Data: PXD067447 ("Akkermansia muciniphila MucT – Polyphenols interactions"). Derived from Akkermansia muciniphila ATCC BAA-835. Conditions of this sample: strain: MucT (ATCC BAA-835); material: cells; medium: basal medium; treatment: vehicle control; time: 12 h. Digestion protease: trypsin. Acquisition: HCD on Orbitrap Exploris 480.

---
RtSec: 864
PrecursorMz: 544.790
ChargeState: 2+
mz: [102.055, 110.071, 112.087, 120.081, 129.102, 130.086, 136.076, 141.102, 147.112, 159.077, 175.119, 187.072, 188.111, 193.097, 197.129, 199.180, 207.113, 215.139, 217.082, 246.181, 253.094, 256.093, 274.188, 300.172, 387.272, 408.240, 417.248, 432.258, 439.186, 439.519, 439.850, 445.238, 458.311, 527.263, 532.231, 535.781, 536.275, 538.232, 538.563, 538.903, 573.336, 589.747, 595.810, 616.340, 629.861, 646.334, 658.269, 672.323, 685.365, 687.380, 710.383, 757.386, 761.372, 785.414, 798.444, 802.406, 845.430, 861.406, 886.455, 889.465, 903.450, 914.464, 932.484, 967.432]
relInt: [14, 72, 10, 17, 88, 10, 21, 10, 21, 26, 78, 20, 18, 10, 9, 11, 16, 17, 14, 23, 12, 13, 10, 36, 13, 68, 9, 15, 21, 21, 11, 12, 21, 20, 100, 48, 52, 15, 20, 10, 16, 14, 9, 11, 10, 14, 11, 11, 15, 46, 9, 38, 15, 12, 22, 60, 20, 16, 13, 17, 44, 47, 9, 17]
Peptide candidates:
#1 GSELRELER: probable, 90%
Modifications: none | Formula: C44H77N15O17 | Calculated mass: 1087.5622 Da | Intensity explained: 26% | From protein: Uncharacterized protein (Amuc_2114, B2UPP5) | Protein's organism: Akkermansia muciniphila
Labelled peaks:
175.119	y1
417.248	y3
408.240	y6^2+
672.323	b6
785.414	b7
914.464	b8
685.365	y5-17
798.444	y6-17
256.093	b3-18
535.781	p-18^2+
536.275	p-17^2+
102.055	imm E
112.087	imm R-17